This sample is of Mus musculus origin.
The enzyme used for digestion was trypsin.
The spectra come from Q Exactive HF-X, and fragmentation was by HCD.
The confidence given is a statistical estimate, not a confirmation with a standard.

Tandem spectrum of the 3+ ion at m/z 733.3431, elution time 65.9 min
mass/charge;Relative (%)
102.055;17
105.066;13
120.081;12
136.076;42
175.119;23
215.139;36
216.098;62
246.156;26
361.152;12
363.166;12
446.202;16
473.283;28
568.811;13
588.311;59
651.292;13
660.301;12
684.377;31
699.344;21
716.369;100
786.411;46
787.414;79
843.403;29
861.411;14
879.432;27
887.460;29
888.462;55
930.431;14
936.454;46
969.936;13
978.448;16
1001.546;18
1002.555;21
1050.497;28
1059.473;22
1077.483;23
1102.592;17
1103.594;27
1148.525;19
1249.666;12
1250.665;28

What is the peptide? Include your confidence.
1. ELEDRFASEANGYQDNIAR	0.99

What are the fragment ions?
a1 = 102.055, Imm-F = 120.081, Imm-Y = 136.076, y1 = 175.119, a2 = 215.139, y2 = 246.156, y4 = 473.283, y5 = 588.311, b12-H2O++ = 651.292, b12++ = 660.301, y6-NH3 = 699.344, y6 = 716.369, b7-H2O = 843.403, b7 = 861.411, y7 = 879.432, b8-H2O = 930.431, y8 = 936.454, y17-NH3++ = 969.936, y17++ = 978.448, y9 = 1050.497, b9-H2O = 1059.473, b9 = 1077.483, b10 = 1148.525

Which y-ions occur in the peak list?
y1, y2, y4, y5, y6, y7, y8, y9 and y17.

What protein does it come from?
Desmin (Des, P31001), residues 350 to 368.

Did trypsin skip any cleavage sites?
Missed cleavage count: 1; located after R5.